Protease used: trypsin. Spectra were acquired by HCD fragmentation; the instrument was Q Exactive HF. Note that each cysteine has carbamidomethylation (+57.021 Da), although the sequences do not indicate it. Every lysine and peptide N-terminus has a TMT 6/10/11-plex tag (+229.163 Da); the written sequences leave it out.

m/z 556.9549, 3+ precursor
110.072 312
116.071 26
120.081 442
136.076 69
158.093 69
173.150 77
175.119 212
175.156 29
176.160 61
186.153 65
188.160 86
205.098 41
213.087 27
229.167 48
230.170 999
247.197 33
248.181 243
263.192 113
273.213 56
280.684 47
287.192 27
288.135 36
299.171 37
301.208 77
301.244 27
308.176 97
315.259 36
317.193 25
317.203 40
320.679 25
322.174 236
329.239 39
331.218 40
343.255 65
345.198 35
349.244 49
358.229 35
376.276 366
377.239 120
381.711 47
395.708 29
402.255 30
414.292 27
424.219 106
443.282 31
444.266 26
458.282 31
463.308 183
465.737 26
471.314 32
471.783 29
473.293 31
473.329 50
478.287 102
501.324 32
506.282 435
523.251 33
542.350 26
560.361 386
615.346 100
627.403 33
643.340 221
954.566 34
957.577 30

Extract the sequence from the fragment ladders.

Taking the precursor at m/z 556.9549 with its charge of 3+, we get a neutral mass of 1667.843 Da.

y series, read from the C-terminus, beginning at water plus a proton (19.018):
y1 376.276: +357.258 = K(+229.16)
y2 463.308: +87.032 = S
y3 560.361: +97.053 = P
Last y -> MH+ (whole peptide): 1108.49 = an unassigned stretch

b ladder (N-terminus first), start = proton (1.007):
b1 377.239: +376.232 = F with the terminal +229.16
b2 506.282: +129.043 = E
b3 643.340: +137.058 = H

b 643.340 plus y 560.361 differs from the neutral mass plus two protons by 466.16 = an unassigned stretch

Combined: FEH<gap 466.16>PSK. These steps give only the mass of each gap.

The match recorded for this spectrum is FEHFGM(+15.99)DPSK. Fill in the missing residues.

466.16 Da is FGM(+15.99)D, whose residues add up to 466.152.
Whole peptide: calculated 1667.838 Da, measured 1667.843.

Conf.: high, 99%
Annotated peaks: 110.072 = imm. H | 120.081 = imm. F | 205.098 = int(FG) | 213.087 = int(DP) | 230.170 = whole tag | 280.684 = y3 2+ | 322.174 = b3 2+ | 349.244 = a1 | 376.276 = y1 | 377.239 = b1 | 395.708 = b4 2+ | 424.219 = b5 2+ | 463.308 = y2 | 478.287 = a2 | 506.282 = b2 | 542.350 = y3-H2O | 560.361 = y3 | 615.346 = a3 | 643.340 = b3